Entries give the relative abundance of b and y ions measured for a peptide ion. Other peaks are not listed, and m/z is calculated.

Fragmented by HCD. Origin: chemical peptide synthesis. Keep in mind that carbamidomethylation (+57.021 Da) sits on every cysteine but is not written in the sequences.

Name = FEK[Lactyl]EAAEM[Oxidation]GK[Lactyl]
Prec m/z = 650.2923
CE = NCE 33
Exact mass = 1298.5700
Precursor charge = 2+
MZ,Int.,Annotation
277.118,0.458,b2
477.234,0.712,b3
512.237,0.354,y8(2+)
541.229,0.035,b9(2+)
552.233,0.354,y4
606.277,0.065,b4
623.271,0.552,y5
677.314,0.026,b5
694.308,1.000,y6
748.351,0.042,b6
823.350,0.869,y7
1023.466,0.709,y8
1152.509,0.119,y9

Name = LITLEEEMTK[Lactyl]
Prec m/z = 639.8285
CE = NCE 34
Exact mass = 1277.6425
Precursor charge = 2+
MZ,Int.,Annotation
219.134,0.030,y1
227.175,0.371,b2
328.223,0.078,b3
709.307,0.176,y5
838.350,0.395,y6
951.434,0.292,y7
1052.482,1.000,y8
1165.566,0.052,y9

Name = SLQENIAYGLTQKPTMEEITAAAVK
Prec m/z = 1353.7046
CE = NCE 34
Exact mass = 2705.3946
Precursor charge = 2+
MZ,Int.,Annotation
147.113,0.208,y1
201.123,0.163,b2
246.181,0.147,y2
317.218,0.242,y3
329.182,0.253,b3
388.255,0.246,y4
458.225,0.276,b4
459.293,0.202,y5
560.340,0.278,y6
572.267,0.383,b5
673.424,0.119,y7
685.352,0.389,b6
756.389,0.189,b7
802.467,0.076,y8
919.452,0.110,b8
931.509,0.064,y9
976.014,0.083,y18(2+)
976.473,0.066,b9
1011.532,0.048,y19(2+)
1062.550,0.125,y10
1089.557,0.062,b10
1125.096,0.055,y21(2+)
1190.605,0.066,b11
1260.650,1.000,y12
1388.745,0.232,y13
1516.804,0.078,y14
1617.852,0.358,y15
1787.957,0.297,y17
1951.021,0.157,y18

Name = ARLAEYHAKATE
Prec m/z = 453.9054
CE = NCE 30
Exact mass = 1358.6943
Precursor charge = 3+
MZ,Int.,Annotation
148.060,0.603,y1
228.146,0.032,b2
249.108,0.206,y2
320.145,0.016,y3
328.672,0.381,y6(2+)
341.230,0.048,b3
410.203,0.302,y7(2+)
412.267,0.175,b4
421.219,0.413,b7(2+)
448.240,0.587,y4
456.738,0.270,b8(2+)
510.243,0.016,y9(2+)
519.277,0.428,y5
520.785,0.302,b9(2+)
541.309,1.000,b5
556.304,0.413,b10(2+)
566.785,0.032,y10(2+)
606.828,0.238,b11(2+)
656.336,0.159,y6
704.373,0.619,b6
841.432,0.063,b7
912.469,0.079,b8

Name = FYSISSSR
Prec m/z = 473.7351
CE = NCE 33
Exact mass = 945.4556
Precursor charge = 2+
MZ,Int.,Annotation
175.119,0.053,y1
262.151,0.027,y2
275.153,0.001,y5(2+)
311.139,0.070,b2
398.171,0.010,b3
549.299,0.144,y5
636.331,1.000,y6

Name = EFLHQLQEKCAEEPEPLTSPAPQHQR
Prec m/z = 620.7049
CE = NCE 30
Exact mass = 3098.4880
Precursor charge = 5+
MZ,Int.,Annotation
175.119,0.060,y1
220.622,0.010,y3(2+)
277.118,0.050,b2
303.178,0.080,y2
333.178,0.400,y5(2+)
368.696,0.040,y6(2+)
411.223,0.500,y11(3+)
417.222,0.480,y7(2+)
440.236,0.140,y3
460.738,0.250,y8(2+)
486.588,0.050,y13(3+)
511.262,0.330,y9(2+)
527.261,0.080,b4
548.256,0.010,b13(3+)
567.804,0.130,y10(2+)
568.295,0.170,y4
577.304,0.010,b9(2+)
616.331,1.000,y11(2+)
655.320,0.110,b5
657.319,0.050,b10(2+)
665.348,0.580,y5
680.852,0.020,y12(2+)
692.838,0.070,b11(2+)
729.378,0.030,y13(2+)
735.352,0.030,y19(3+)
736.385,0.100,y6
757.359,0.150,b12(2+)
768.404,0.160,b6
821.880,0.520,b13(2+)
833.438,0.610,y7
870.406,0.050,b14(2+)
896.462,0.140,b7
920.470,0.180,y8
934.928,0.190,b15(2+)
1021.517,0.230,y9
1025.505,0.160,b8
1134.601,0.040,y10
1384.668,0.010,b11

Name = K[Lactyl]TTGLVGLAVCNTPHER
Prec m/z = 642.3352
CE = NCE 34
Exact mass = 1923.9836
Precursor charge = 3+
MZ,Int.,Annotation
175.119,1.000,y1
302.171,0.146,b2
304.162,0.083,y2
421.753,0.068,b8(2+)
538.273,0.555,y4
639.321,0.334,y5
676.841,0.104,y12(2+)
729.414,0.139,b7
753.364,0.327,y6

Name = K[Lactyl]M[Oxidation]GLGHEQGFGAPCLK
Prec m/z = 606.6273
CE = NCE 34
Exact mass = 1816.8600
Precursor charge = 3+
MZ,Int.,Annotation
147.113,1.000,y1
260.197,0.699,y2
356.676,0.150,b6(2+)
650.809,0.188,y12(2+)
651.301,0.136,b12(2+)
849.429,0.262,y8

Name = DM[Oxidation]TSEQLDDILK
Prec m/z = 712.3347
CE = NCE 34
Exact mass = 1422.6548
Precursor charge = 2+
MZ,Int.,Annotation
147.113,0.408,y1
260.197,0.415,y2
263.070,1.000,b2
364.117,0.268,b3
373.281,0.193,y3
451.149,0.022,b4
488.308,0.354,y4
580.192,0.023,b5
603.335,0.409,y5
716.419,0.426,y6
844.477,0.365,y7
973.520,0.473,y8
1060.552,0.794,y9
1161.600,0.852,y10

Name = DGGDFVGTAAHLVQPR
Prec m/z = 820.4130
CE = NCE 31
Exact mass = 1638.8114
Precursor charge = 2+
MZ,Int.,Annotation
173.056,0.040,b2
175.119,0.050,y1
230.077,0.090,b3
272.172,0.260,y2
345.104,0.450,b4
400.230,0.240,y3
446.262,0.030,y8(2+)
492.173,0.350,b5
496.785,0.050,y9(2+)
499.299,0.180,y4
525.296,0.220,y10(2+)
574.830,0.160,y11(2+)
591.241,0.090,b6
612.383,0.210,y5
648.262,0.020,b7
648.365,0.150,y12(2+)
705.878,0.030,y13(2+)
734.389,0.020,y14(2+)
749.310,0.020,b8
749.442,0.320,y6
762.900,0.090,y15(2+)
891.516,0.260,y8
992.564,0.160,y9
1028.443,0.060,b11
1049.585,1.000,y10
1141.527,0.050,b12
1148.653,0.250,y11
1240.596,0.060,b13
1295.722,0.030,y12
1368.654,0.040,b14